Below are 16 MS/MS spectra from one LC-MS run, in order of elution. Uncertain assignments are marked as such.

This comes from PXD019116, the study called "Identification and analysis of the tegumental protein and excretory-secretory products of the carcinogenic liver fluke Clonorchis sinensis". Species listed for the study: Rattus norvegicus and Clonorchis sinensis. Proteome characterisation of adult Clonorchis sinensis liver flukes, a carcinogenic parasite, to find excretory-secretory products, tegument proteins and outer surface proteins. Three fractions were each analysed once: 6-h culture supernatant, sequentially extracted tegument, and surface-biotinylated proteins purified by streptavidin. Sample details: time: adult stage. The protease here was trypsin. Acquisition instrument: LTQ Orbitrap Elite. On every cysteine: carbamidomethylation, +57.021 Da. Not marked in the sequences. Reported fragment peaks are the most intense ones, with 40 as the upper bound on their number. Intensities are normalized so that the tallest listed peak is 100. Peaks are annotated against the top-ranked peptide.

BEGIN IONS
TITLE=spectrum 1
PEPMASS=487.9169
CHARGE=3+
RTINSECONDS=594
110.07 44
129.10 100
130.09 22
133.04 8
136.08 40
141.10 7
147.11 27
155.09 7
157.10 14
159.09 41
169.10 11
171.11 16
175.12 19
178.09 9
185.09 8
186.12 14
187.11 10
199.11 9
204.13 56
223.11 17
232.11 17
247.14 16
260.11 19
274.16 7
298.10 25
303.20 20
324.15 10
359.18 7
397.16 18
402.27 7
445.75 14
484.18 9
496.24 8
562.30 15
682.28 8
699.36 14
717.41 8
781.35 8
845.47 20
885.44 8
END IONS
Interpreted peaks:
mz,ion
147.11,y1+
204.13,y2+
303.20,y3+
402.27,y4+
562.30,y5+
699.36,y6+
885.44,y7+
129.10,y1-H2O+
130.09,y1-NH3+
186.12,y2-H2O+
187.11,y2-NH3+
274.16,b2-H2O+
157.10,int(VG)
171.11,int(PT-CO)
185.09,int(SP)
199.11,int(PT)
232.11,int(CV-CO)
260.11,int(CV)
298.10,int(HC)
324.15,int(WH)
359.18,int(CVV)
397.16,int(HCV)
484.18,int(WHC)
496.24,int(HCVV)
682.28,int(PTWHC)
781.35,int(PTWHCV)
110.07,immonium H
133.04,immonium C(cam)
136.08,immonium Y
159.09,immonium W
Suggested sequence: KYSPTWHCVVGK
Probability correct: 0.99
Precursor error: +3.7 ppm; Order not fixed by the main ion series: K1-T5

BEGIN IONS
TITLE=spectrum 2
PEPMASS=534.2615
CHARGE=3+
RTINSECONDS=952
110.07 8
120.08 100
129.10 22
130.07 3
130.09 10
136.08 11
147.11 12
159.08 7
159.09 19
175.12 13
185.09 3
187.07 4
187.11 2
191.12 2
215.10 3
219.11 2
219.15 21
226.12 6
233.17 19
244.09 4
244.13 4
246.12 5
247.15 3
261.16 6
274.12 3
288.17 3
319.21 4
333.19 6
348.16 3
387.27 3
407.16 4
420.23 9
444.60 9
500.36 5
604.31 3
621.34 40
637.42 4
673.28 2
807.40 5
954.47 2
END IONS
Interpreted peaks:
mz,ion
147.11,y1+
333.19,y2+
420.23,y3+
247.15,b2+
129.10,y1-H2O+
130.09,y1-NH3+
219.15,a2+
159.08,int(DA-CO)
187.07,int(DA)
187.11,int(VS)
215.10,int(VD)
244.09,int(NE)
244.13,int(DK)
246.12,int(SW-CO)
274.12,int(SW)
407.16,int(NEY)
120.08,immonium F
136.08,immonium Y
159.09,immonium W
Suggested sequence: FVDADKNEYVSWK
Probability correct: 0.90
Precursor error: +3.6 ppm; Order not fixed by the main ion series: F1-V2, D3-V10

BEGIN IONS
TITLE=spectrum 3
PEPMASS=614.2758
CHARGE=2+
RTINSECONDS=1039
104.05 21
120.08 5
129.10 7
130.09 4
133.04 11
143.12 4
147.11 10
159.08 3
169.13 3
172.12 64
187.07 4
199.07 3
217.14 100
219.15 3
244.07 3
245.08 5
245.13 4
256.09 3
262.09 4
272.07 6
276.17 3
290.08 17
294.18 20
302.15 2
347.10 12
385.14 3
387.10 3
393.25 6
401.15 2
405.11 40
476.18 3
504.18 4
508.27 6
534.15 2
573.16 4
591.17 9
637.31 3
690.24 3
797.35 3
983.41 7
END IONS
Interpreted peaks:
mz,ion
147.11,y1+
294.18,y2+
393.25,y3+
508.27,y4+
637.31,y5+
797.35,y6+
983.41,y8+
245.13,b2+
302.15,b3+
129.10,y1-H2O+
130.09,y1-NH3+
276.17,y2-H2O+
217.14,a2+
159.08,int(GE-CO)
187.07,int(GE)
245.08,int(ED)
262.09,int(EC-CO)
272.07,int(EC-H2O)
290.08,int(EC)
347.10,int(GEC)
387.10,int(CED-H2O)
405.11,int(CED)
504.18,int(CEDV)
534.15,int(ECED)
104.05,immonium M
120.08,immonium F
133.04,immonium C(cam)
Suggested sequence: MIGECEDVFK
Probability correct: 0.99
Precursor error: +4.8 ppm; Order not fixed by the main ion series: M1-I2

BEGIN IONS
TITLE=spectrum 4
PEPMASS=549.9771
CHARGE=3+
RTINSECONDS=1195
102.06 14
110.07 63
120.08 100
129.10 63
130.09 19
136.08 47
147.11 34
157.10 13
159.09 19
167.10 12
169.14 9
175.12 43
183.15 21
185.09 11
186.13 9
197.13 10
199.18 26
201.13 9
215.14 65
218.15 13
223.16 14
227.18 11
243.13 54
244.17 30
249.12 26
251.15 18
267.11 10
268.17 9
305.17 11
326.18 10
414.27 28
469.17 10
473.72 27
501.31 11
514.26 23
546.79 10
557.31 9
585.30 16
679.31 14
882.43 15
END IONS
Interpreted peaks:
mz,ion
147.11,y1+
218.15,y2+
414.27,y4+
501.31,y5+
251.15,y5++
882.43,y8+
546.79,y10++
243.13,b2+
129.10,y1-H2O+
130.09,y1-NH3+
201.13,y2-NH3+
215.14,a2+
268.17,int(PVA)
102.06,immonium E
110.07,immonium H
Suggested sequence: IELISPIDEHSPVAK
Probability correct: 0.99
Precursor error: +13.1 ppm; Order not fixed by the main ion series: I1-E2, L3-S5, P6-I7, D8-H10, P12-V13

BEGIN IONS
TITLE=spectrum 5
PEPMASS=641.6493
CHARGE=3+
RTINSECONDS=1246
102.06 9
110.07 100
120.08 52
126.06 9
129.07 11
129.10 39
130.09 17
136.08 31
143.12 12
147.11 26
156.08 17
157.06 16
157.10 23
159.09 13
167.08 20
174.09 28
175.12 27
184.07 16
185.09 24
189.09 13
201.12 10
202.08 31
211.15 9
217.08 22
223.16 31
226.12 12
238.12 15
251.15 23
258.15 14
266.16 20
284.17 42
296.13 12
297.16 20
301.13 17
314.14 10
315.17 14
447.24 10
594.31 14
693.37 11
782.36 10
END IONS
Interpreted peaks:
mz,ion
147.11,y1+
284.17,y2+
447.24,y3+
594.31,y4+
693.37,y5+
202.08,b2+
315.17,b3+
129.10,y1-H2O+
130.09,y1-NH3+
266.16,y2-H2O+
184.07,b2-H2O+
297.16,b3-H2O+
174.09,a2+
157.10,int(PS-CO)
167.08,int(PS-H2O)
185.09,int(PS)
189.09,int(SE-CO)
201.12,int(SL)
211.15,int(LP)
217.08,int(SE)
296.13,int(PSE-H2O)
301.13,int(YH)
314.14,int(PSE)
102.06,immonium E
110.07,immonium H
120.08,immonium F
136.08,immonium Y
Suggested sequence: NSLPSETTDDGLVFYHK
Probability correct: 0.90
Precursor error: +10.5 ppm; Order not fixed by the main ion series: N1-S2, P4-L12

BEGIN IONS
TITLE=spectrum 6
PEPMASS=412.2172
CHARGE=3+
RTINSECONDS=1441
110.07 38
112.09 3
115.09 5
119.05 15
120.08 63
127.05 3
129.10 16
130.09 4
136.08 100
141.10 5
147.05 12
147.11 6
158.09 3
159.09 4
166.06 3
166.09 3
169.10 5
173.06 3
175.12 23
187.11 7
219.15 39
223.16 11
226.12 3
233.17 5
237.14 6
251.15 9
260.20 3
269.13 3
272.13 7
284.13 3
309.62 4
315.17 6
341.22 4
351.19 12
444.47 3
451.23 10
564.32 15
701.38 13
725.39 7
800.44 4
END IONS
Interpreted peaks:
mz,ion
175.12,y1+
451.23,y3+
226.12,y3++
564.32,y4+
701.38,y5+
351.19,y5++
800.44,y6+
158.09,y1-NH3+
173.06,int(GD)
223.16,int(HL-CO)
237.14,int(VH)
251.15,int(HL)
272.13,int(GDV)
110.07,immonium H
112.09,immonium R-NH3
120.08,immonium F
136.08,immonium Y
Suggested sequence: YGDVVHLFER
Probability correct: 0.99
Precursor error: +12.6 ppm; Order not fixed by the main ion series: Y1-V4, F8-E9

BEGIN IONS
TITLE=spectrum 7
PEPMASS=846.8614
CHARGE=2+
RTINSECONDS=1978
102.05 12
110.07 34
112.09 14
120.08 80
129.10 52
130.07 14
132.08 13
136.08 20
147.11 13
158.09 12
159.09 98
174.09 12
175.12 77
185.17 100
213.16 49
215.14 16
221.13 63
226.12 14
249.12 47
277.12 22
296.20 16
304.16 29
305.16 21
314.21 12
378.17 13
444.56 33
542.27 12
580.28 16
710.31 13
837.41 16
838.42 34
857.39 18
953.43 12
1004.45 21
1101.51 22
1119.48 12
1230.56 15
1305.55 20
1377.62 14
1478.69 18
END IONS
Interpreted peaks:
mz,ion
175.12,y1+
542.27,y4+
857.39,y7+
1004.45,y8+
1119.48,y9+
1305.55,y11+
158.09,y1-NH3+
305.16,y2-NH3+
174.09,a2+
102.05,immonium E
112.09,immonium R-NH3
120.08,immonium F
136.08,immonium Y
159.09,immonium W
Suggested sequence: NSWGEDFGEEGYFR
Probability correct: 0.90
Precursor error: +13.6 ppm; Order not fixed by the main ion series: N1-W3, G4-E5, G8-E10, G11-F13

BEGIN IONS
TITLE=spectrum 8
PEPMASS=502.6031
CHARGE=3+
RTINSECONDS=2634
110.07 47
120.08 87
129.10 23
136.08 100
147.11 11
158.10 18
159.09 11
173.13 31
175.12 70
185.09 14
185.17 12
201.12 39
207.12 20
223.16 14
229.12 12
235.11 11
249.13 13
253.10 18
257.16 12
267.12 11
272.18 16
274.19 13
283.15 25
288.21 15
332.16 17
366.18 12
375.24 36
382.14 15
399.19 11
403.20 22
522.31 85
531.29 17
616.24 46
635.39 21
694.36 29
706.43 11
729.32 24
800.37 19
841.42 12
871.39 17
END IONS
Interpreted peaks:
mz,ion
175.12,y1+
274.19,y2+
375.24,y3+
522.31,y4+
635.39,y5+
706.43,y6+
235.11,b2+
616.24,b5+
729.32,b6+
800.37,b7+
871.39,b8+
158.10,y1-NH3+
257.16,y2-NH3+
207.12,a2+
173.13,int(TV-CO)
201.12,int(TV)
229.12,int(DL)
249.13,int(FT)
253.10,int(HD)
366.18,int(HDL)
382.14,int(EHD)
110.07,immonium H
120.08,immonium F
Suggested sequence: SFEHDLAAIFTVR
Probability correct: 0.99
Precursor error: +13.3 ppm; Order not fixed by the main ion series: S1-F2, E3-D5

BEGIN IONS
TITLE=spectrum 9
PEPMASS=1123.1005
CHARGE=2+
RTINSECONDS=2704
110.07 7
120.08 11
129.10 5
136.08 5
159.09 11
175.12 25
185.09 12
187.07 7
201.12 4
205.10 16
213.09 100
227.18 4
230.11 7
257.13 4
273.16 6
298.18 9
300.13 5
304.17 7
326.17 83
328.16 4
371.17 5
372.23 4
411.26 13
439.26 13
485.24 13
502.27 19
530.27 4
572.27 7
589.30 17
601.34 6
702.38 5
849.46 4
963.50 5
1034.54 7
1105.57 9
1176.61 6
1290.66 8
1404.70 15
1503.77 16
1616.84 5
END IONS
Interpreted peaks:
mz,ion
175.12,y1+
502.27,y4+
589.30,y5+
702.38,y6+
849.46,y7+
963.50,y8+
1034.54,y9+
1105.57,y10+
1176.61,y11+
1290.66,y12+
1404.70,y13+
1503.77,y14+
1616.84,y15+
205.10,b2+
304.17,b3+
485.24,y4-NH3+
572.27,y5-NH3+
257.13,int(NAA)
298.18,int(ISP)
300.13,int(NNA)
326.17,int(PDL)
328.16,int(VNN)
371.17,int(NNAA)
439.26,int(PDLI)
120.08,immonium F
Suggested sequence: FGVPDLIVNNAAANFISPTER
Probability correct: 0.99
Precursor error: +14.5 ppm; Order not fixed by the main ion series: F1-G2, P4-L6, P18-E20

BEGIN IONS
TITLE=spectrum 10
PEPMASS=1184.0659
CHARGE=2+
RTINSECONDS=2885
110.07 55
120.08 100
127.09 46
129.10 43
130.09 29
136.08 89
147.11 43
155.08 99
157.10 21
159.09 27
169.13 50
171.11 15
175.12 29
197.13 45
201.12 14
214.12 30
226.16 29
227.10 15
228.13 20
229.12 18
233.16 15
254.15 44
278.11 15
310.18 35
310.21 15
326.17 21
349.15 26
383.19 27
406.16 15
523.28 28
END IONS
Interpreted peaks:
mz,ion
147.11,y1+
310.18,y2+
523.28,y5+
155.08,b2+
254.15,b3+
383.19,b4+
129.10,y1-H2O+
130.09,y1-NH3+
127.09,a2+
226.16,a3+
157.10,int(GV)
169.13,int(PV-CO)
197.13,int(PV)
201.12,int(VE-CO)
214.12,int(NV)
229.12,int(VE)
278.11,int(NY)
326.17,int(PVE)
349.15,int(ANY)
120.08,immonium F
136.08,immonium Y
Suggested sequence: GPVEATMNVYTDFANYAGGVYK
Probability correct: 0.90
Precursor error: +12.0 ppm; Order not fixed by the main ion series: G1-P2, A5-A17, G18-V20

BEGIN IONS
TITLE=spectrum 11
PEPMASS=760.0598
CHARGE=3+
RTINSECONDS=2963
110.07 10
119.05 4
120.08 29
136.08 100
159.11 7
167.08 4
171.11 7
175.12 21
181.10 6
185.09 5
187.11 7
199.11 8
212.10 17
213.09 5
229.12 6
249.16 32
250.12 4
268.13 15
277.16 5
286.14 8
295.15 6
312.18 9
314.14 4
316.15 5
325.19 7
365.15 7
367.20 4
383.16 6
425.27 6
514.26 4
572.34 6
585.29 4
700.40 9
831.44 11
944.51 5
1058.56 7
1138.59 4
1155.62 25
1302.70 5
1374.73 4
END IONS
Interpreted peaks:
mz,ion
175.12,y1+
312.18,y2+
425.27,y3+
572.34,y4+
700.40,y5+
831.44,y6+
944.51,y7+
1058.56,y8+
1155.62,y9+
1302.70,y10+
277.16,b2+
295.15,y2-NH3+
1138.59,y9-NH3+
249.16,a2+
159.11,int(SV-CO)
171.11,int(PT-CO)
181.10,int(PT-H2O)
185.09,int(DP-CO)
187.11,int(SV)
199.11,int(PT)
212.10,int(PN)
213.09,int(DP)
229.12,int(LD)
268.13,int(PTS-H2O)
286.14,int(PTS)
314.14,int(DPT)
316.15,int(SVE)
325.19,int(PNL)
514.26,int(PTSVE)
110.07,immonium H
120.08,immonium F
136.08,immonium Y
Suggested sequence: YLDPTSVEAFPNLMQFIHR
Probability correct: 0.99
Precursor error: +14.2 ppm; Order not fixed by the main ion series: Y1-L2, D3-A9

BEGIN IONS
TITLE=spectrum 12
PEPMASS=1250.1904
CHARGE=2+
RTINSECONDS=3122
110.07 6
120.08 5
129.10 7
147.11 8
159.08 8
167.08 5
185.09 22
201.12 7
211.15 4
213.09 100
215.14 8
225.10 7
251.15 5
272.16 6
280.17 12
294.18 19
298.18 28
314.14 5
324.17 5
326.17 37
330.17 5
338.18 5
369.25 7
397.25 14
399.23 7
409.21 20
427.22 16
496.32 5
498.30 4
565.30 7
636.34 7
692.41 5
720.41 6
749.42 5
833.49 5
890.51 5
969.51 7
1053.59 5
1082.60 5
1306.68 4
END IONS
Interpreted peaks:
mz,ion
147.11,y1+
294.18,y2+
409.21,y3+
565.30,y5+
636.34,y6+
749.42,y7+
969.51,y9+
1082.60,y10+
1306.68,y12+
159.08,b2+
272.16,b3+
129.10,y1-H2O+
280.17,int(PSL-H2O)
298.18,int(PSL)
324.17,int(VSH)
326.17,int(IPD)
330.17,int(DIT)
338.18,int(SHL)
397.25,int(PSLV)
399.23,int(ITPS)
427.22,int(PDIT)
496.32,int(PSLVV)
110.07,immonium H
120.08,immonium F
Suggested sequence: SAIPDITPSLVVSHLGYLAGVDFK
Probability correct: 0.90
Precursor error: +9.7 ppm; Order not fixed by the main ion series: S1-A2, P4-V12, S13-H14, G16-Y17, G20-V21

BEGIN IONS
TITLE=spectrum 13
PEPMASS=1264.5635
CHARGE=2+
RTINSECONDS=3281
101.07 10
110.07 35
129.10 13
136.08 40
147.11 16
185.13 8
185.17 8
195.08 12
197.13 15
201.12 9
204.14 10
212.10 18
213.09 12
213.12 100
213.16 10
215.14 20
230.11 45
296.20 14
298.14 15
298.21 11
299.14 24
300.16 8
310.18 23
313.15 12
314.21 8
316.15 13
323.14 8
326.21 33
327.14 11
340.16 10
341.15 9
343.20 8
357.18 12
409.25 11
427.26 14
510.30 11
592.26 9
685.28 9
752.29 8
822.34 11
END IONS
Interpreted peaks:
mz,ion
147.11,y1+
204.14,y2+
592.26,y6+
752.29,y7+
327.14,b2+
129.10,y1-H2O+
299.14,a2+
101.07,immonium Q
136.08,immonium Y
Suggested sequence: YYGQTFADSILEM(+15.99)LQCASDDGK
Probability correct: 0.60
Runners-up: other (confidence 0.40)

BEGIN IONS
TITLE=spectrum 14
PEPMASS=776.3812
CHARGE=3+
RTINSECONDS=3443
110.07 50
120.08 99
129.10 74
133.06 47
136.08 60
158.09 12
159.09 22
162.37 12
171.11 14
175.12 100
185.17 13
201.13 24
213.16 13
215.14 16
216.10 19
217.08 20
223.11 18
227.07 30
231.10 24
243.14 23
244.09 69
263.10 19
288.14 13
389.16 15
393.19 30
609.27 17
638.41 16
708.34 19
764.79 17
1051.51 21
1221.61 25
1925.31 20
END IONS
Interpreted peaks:
mz,ion
175.12,y1+
393.19,y3+
609.27,y5+
708.34,y6+
1051.51,y9+
1221.61,y11+
244.09,b2+
158.09,y1-NH3+
227.07,b2-NH3+
216.10,a2+
171.11,int(AV)
185.17,int(IV-CO)
201.13,int(VT)
213.16,int(IV)
215.14,int(TI)
217.08,int(DT)
231.10,int(TE)
243.14,int(EL)
263.10,int(FD)
120.08,immonium F
Suggested sequence: DQFDTEELKAVETIVTDMSR
Probability correct: 0.90
Precursor error: +9.4 ppm; Order not fixed by the main ion series: D1-Q2, F3-K9, A10-V11, E12-I14, T16-D17, M18-S19

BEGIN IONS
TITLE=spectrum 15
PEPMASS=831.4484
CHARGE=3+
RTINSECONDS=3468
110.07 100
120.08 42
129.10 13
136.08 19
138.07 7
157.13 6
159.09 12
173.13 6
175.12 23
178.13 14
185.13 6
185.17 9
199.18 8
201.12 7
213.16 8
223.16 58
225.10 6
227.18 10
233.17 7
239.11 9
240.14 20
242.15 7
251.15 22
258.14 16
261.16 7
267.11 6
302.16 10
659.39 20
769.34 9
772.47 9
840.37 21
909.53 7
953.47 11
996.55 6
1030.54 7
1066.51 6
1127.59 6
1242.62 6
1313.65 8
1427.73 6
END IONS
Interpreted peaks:
mz,ion
175.12,y1+
659.39,y7+
772.47,y8+
909.53,y9+
996.55,y10+
1127.59,y11+
1242.62,y12+
1313.65,y13+
251.15,b2+
769.34,b7+
840.37,b8+
953.47,b9+
1066.51,b10+
223.16,a2+
157.13,int(AI-CO)
173.13,int(IS-CO)
185.13,int(AI)
185.17,int(LV-CO)
199.18,int(IL-CO)
201.12,int(IS)
213.16,int(LV)
225.10,int(SH)
227.18,int(IL)
240.14,int(ISG-H2O)
242.15,int(GAI)
258.14,int(ISG)
110.07,immonium H
Suggested sequence: HICDSVGAILLADMSHISGLVAGR
Probability correct: 0.99
Precursor error: +22.4 ppm; Order not fixed by the main ion series: H1-I2, C3-G7, S18-G23

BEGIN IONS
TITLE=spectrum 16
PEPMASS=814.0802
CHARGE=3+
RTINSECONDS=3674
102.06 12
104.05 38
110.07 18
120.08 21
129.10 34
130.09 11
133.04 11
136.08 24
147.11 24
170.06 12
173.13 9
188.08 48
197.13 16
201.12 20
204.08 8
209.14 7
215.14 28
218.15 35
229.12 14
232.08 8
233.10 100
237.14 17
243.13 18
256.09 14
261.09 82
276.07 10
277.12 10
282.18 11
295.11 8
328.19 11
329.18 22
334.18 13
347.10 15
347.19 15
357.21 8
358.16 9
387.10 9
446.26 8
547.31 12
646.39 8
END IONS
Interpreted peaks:
mz,ion
147.11,y1+
218.15,y2+
347.19,y3+
446.26,y4+
547.31,y5+
646.39,y6+
261.09,b2+
129.10,y1-H2O+
130.09,y1-NH3+
201.12,y2-NH3+
329.18,y3-H2O+
233.10,a2+
197.13,int(TL-H2O)
204.08,int(CA-CO)
215.14,int(TL)
229.12,int(DI)
232.08,int(CA)
243.13,int(EL)
276.07,int(DC)
277.12,int(FE)
328.19,int(DIV)
347.10,int(DCA)
357.21,int(LKD)
358.16,int(LED)
102.06,immonium E
104.05,immonium M
120.08,immonium F
133.04,immonium C(cam)
Suggested sequence: MELEDCAFETLKDIVVTVEAK
Probability correct: 0.90
Precursor error: +11.2 ppm; Order not fixed by the main ion series: M1-E2, L3-V15